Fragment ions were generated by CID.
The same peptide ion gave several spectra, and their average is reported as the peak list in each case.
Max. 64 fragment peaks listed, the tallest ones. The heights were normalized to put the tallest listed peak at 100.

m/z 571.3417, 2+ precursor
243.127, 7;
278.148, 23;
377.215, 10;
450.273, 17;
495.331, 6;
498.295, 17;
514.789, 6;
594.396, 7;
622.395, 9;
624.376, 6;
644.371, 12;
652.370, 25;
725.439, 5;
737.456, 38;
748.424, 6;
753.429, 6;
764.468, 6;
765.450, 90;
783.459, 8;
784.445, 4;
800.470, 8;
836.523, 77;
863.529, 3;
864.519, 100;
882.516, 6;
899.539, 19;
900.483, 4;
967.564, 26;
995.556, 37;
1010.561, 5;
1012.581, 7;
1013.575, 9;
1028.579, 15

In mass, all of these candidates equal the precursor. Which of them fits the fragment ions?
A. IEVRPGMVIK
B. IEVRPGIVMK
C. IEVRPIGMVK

Answer: B
Number of matched b and y ions: 11 for A, 14 for B and 11 for C.

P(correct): 99%
Ion assignments: 243.13 b2+; 278.15 y2+; 377.22 y3+; 450.27 y8++; 498.30 b4+; 514.79 y9++; 624.38 a6+; 644.37 y6+; 652.37 b6+; 737.46 a7+; 748.42 b7-NH3+; 765.45 b7+; 800.47 y7+; 836.52 a8+; 864.52 b8+; 882.52 y8-NH3+; 899.54 y8+; 967.56 a9+; 995.56 b9+; 1010.56 y9-H2O+; 1028.58 y9+